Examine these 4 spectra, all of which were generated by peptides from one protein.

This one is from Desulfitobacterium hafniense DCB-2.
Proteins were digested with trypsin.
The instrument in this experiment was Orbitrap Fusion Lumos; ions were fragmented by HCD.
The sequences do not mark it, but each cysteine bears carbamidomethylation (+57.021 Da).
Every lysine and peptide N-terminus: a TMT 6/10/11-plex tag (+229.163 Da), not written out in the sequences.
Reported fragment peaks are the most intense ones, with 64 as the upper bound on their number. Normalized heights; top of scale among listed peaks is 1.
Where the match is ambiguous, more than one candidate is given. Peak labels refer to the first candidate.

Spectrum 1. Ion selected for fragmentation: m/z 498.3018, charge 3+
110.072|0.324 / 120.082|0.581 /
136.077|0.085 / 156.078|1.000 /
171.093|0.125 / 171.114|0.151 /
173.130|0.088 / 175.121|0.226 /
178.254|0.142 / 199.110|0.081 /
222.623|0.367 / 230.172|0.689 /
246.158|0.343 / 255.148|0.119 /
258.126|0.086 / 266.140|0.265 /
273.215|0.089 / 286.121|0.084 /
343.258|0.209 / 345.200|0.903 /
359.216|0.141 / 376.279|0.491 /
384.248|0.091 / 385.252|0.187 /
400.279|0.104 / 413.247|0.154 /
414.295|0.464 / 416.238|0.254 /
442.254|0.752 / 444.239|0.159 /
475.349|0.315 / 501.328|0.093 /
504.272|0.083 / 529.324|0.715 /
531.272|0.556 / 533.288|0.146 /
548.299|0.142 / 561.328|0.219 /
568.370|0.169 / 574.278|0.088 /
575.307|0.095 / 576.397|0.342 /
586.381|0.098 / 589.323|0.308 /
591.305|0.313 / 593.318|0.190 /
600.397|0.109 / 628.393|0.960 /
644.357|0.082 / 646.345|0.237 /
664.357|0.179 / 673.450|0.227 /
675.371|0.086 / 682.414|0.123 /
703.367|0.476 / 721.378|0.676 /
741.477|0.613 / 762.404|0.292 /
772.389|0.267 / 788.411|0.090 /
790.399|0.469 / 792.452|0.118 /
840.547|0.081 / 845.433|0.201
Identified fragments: immonium F = 120.08, whole tag = 230.17, b1 = 359.22, y1 = 376.28, y2 = 475.35, b3-H2O = 575.31, y3 = 576.40, b3 = 593.32, b4-H2O = 646.35, b4 = 664.36, y4 = 673.45, b5-H2O = 703.37, b5 = 721.38
Proposed peptide: EFSAGVPTVK
Match probability: 0.99

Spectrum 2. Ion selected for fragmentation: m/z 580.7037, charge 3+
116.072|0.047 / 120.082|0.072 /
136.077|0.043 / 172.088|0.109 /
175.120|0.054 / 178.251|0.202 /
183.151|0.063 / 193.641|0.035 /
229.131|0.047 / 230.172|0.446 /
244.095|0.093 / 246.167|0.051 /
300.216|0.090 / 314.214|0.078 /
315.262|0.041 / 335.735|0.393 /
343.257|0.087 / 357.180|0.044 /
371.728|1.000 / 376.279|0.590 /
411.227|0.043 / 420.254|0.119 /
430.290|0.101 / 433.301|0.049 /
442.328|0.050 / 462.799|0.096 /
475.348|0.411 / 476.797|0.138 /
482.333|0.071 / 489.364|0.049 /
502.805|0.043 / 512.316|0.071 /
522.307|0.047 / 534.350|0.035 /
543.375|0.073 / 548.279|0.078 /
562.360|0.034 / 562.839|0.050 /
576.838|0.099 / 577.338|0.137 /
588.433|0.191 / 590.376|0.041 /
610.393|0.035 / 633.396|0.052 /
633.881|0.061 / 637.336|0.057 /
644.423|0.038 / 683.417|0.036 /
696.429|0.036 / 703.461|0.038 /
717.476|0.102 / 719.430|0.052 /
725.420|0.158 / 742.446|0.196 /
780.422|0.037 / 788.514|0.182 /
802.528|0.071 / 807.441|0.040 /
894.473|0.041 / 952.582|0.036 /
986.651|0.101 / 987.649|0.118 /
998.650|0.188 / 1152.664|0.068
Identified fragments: b1 2+ = 193.64, whole tag = 230.17, internal QD = 244.10, b3 2+ = 314.21, internal LQD = 357.18, b4 2+ = 371.73, y1 = 376.28, internal PLAE = 411.23, b5 2+ = 420.25, y2 = 475.35, b6 2+ = 476.80, b2-NH3 = 482.33, b7 2+ = 512.32, b8 2+ = 576.84, b8 2+ iso1 = 577.34, y3 = 588.43, b3-NH3 = 610.39, y4 = 717.48, b4-NH3 = 725.42, b4 = 742.45, y5 = 788.51, b6 = 952.58, y7 = 998.65, b8 = 1152.66
Proposed peptide: RLQDPLAELVK
Match probability: 0.99

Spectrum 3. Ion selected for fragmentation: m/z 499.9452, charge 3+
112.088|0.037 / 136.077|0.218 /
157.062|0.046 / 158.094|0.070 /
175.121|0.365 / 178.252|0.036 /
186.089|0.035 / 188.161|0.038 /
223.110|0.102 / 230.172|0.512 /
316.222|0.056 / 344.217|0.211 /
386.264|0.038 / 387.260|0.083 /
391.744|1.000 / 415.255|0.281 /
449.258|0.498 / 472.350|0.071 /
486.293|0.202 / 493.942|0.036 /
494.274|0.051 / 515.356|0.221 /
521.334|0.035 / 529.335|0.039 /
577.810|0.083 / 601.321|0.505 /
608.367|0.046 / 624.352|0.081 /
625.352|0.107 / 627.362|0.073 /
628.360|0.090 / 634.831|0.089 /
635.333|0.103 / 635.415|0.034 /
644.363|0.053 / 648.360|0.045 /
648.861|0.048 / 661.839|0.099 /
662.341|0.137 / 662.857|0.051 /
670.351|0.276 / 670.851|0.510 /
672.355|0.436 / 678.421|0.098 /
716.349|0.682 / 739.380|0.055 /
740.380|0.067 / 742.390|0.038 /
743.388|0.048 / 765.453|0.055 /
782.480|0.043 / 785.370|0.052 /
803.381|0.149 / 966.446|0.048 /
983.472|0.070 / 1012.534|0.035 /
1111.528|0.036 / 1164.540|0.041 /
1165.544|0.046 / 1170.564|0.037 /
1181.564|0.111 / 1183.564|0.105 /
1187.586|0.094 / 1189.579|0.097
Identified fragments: immonium R-NH3 = 112.09, immonium Y = 136.08, y1-NH3 = 158.09, y1 = 175.12, whole tag = 230.17, a1 = 316.22, b1 = 344.22, a2 = 387.26, y4 2+ = 391.74, b2 = 415.26, y5 2+ = 449.26, b3 = 486.29, prec-H2O 3+ = 493.94, prec-NH3 3+ = 494.27, y2-NH3 = 515.36, internal YK = 521.33, y8 2+ = 577.81, b4 = 601.32, internal SYK = 608.37, y3-NH3 = 678.42, b5 = 716.35, y4-NH3 = 765.45, y4 = 782.48, b6-H2O = 785.37, b6 = 803.38, b7 = 966.45, y6 = 1012.53
Proposed peptide: NAADDSYKR
Match probability: 0.99

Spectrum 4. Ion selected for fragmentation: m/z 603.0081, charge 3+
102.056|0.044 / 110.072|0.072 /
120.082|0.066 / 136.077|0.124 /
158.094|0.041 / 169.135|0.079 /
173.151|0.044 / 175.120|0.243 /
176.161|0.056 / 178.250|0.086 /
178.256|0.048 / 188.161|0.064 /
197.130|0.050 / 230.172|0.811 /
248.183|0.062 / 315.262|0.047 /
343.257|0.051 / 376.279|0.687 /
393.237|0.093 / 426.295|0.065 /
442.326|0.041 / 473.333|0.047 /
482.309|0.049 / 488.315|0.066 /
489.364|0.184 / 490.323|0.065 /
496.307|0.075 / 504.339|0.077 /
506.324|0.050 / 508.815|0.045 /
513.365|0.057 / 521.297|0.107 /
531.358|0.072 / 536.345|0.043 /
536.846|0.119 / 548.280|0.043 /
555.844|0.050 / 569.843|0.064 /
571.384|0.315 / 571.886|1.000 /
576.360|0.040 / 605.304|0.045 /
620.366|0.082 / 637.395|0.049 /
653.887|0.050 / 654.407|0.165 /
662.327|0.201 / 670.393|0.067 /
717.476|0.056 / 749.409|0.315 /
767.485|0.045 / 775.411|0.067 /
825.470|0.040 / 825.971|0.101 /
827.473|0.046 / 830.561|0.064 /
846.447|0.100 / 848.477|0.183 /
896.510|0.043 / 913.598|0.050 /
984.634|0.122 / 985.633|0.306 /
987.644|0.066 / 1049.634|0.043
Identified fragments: immonium E = 102.06, immonium Y = 136.08, y1-NH3 = 158.09, y1 = 175.12, whole tag = 230.17, b1 = 393.24, b2 = 521.30, y6 = 605.30, b3 = 620.37, y7 = 662.33, b4 = 749.41, y8 = 775.41, y9 = 846.45, b5 = 848.48
Proposed peptide: YQVEVIAIGNGTASR
Match probability: 0.99

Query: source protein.
RNA binding S1 domain protein (Dhaf_1388, B8G2C6).

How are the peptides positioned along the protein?
NAADDSYKR (262-270), YQVEVIAIGNGTASR (365-379), RLQDPLAELVK (435-445), EFSAGVPTVK (598-607).

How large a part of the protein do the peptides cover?
Together they cover 45 out of 721 residues (6%).